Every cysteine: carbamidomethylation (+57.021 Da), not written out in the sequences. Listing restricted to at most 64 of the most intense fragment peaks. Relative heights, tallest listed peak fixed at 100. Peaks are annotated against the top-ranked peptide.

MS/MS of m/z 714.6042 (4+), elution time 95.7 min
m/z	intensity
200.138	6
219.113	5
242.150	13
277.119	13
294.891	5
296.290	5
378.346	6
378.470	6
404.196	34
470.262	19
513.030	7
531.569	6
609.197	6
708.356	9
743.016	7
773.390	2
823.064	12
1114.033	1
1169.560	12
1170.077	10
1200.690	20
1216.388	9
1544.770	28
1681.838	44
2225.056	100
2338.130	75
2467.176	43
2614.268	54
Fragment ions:
  2225.056 y20
  2338.130 y21
  2614.268 y23
  1681.838 y15
  2467.176 y22
  404.196 y3
  1544.770 y14
  277.119 int FE
  242.150 b3
  1169.560 y21(2+)
  823.064 y22(3+)
  1170.077 b22(2+)
  219.113 int AF
Proposed sequence: IGAFEIDDAELHGESPGERTLTIPCK
Certainty: 90%
Monoisotopic mass: 2854.3807 Da
Precursor mass error: +2.4 ppm
Cleavages seen: 8 of 25
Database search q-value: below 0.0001
Residues whose order the peaks leave open: I1-A3, D7-L11, G13-T22, P24-K26

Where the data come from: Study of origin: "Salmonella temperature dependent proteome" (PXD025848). Sample source (organism): Salmonella enterica subsp. enterica serovar Typhimurium str. 14028S. Conditions of this sample: strain: 14028s (NCTC 12023); genotype: wild type; material: whole cell lysate; treatment: growth temperature 20 °C; medium: LB medium. Proteolysis: trypsin. Spectrometer: Q Exactive.